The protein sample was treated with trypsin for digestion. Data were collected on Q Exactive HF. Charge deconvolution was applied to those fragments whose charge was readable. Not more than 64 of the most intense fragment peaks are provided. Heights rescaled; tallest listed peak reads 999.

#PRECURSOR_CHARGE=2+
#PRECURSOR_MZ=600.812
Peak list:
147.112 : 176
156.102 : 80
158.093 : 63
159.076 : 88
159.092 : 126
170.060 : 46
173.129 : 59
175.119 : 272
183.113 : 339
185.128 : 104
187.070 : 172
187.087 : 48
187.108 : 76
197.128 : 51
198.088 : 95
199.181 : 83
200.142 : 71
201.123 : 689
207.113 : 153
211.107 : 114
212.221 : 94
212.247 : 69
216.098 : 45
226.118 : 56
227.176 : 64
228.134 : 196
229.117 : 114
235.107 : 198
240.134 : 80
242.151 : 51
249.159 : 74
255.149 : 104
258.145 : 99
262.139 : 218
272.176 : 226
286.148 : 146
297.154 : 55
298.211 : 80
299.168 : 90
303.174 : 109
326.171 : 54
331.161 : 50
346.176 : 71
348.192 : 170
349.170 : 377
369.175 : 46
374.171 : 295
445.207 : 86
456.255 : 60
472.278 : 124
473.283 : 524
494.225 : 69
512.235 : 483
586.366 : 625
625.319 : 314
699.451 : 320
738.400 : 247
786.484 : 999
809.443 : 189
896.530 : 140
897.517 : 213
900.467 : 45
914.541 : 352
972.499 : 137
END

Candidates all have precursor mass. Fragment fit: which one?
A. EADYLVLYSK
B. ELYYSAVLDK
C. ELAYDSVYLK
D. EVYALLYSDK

D; EVYALLYSDK.

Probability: 99%
Ion assignments: 147.112 y_1, 201.123 a_2, 211.107 b_2-H2O, 229.117 b_2, 262.139 y_2, 298.211 int ALL, 331.161 y_3-H2O, 348.192 int YAL, 349.170 y_3, 374.171 b_3-H2O, 445.207 b_4-H2O, 494.225 y_4-H2O, 512.235 y_4, 625.319 y_5, 738.400 y_6, 809.443 y_7, 972.499 y_8